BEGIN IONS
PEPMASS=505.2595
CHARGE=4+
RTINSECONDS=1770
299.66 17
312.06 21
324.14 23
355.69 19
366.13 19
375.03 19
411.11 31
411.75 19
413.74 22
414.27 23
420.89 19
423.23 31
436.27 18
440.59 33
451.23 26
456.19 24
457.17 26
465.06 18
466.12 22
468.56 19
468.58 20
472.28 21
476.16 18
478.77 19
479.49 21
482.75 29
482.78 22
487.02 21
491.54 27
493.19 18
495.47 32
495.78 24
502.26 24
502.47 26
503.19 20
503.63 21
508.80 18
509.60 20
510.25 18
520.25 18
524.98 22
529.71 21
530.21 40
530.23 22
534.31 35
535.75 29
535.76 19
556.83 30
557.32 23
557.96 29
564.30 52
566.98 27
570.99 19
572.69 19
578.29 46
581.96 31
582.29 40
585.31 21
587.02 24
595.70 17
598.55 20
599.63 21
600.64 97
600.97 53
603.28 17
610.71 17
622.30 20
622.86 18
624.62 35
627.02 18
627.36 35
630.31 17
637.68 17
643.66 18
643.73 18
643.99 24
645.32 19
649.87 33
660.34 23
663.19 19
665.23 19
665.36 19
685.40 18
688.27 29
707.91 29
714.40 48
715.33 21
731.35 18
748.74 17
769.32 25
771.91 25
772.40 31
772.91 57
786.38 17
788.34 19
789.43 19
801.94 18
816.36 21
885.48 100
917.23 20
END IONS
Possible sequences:
  AEQFDEWVKPKDMLGPK [strong, 90%]
Modified residues: none | Calculated mass: 2016.9979 Da | Precursor mass error: +5.4 ppm | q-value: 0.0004 | Neutral mass: 2017.009 Da | Order not fixed by the main ion series: A1-Q3, V8-K9, P10-K11, D12-M13, L14-K17
Explained peaks: y4 = 414.27; y14(4+) = 423.23; y10(2+) = 556.83; y11(2+) = 649.87; y6 = 660.34; y12(2+) = 714.40; y13(2+) = 771.91; y13(2+) M+1 = 772.40; y8 = 885.48

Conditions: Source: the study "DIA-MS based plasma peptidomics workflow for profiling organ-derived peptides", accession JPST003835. The material is from Mus musculus. Sample details: material: liver; extract: endogenous peptide extract. The samples were not digested with a protease. The instrument was timsTOF HT.